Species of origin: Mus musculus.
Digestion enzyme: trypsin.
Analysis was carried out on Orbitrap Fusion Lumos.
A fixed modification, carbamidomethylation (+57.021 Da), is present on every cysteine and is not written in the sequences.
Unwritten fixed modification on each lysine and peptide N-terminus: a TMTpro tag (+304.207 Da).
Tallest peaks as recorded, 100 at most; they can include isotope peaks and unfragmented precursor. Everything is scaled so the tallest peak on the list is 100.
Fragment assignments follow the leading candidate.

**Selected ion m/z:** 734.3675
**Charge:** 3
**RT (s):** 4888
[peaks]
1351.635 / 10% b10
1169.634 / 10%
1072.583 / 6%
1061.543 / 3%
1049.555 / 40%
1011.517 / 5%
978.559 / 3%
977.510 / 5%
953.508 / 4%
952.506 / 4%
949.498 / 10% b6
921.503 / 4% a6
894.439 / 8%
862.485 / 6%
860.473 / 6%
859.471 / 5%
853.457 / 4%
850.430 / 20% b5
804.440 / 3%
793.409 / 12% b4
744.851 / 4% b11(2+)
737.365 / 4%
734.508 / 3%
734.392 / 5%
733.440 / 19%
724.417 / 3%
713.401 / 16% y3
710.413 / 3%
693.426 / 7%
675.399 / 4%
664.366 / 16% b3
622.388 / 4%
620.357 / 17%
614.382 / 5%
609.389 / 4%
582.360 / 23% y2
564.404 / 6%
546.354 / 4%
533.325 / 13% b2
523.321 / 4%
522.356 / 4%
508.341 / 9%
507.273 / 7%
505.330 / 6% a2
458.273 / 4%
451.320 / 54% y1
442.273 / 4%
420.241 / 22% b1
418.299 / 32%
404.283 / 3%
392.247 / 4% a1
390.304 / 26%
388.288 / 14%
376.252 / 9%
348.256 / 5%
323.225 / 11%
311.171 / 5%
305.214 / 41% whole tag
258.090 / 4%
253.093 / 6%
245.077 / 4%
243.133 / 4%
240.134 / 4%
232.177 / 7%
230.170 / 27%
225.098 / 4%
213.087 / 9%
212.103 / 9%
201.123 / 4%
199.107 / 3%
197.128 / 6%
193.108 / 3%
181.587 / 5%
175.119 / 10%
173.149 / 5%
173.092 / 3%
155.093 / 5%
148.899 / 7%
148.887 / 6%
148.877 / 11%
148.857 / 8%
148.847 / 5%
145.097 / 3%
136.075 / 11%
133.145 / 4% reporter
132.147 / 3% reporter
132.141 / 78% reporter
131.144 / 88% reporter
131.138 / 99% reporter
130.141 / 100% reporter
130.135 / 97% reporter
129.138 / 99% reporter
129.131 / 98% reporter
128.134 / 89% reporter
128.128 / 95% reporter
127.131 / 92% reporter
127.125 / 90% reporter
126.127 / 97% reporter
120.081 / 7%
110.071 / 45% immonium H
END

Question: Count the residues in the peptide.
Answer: It contains 14 residues.

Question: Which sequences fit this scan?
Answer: DIMEGVTADDHMMK [confident, 99%]

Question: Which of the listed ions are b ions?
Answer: b1, b2, b3, b4, b5, b6, b10 and b11.

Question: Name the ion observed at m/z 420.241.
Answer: Peak m/z 420.241 -> b1: the first residue (D), charge 1+.

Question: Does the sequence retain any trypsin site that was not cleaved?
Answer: It has none.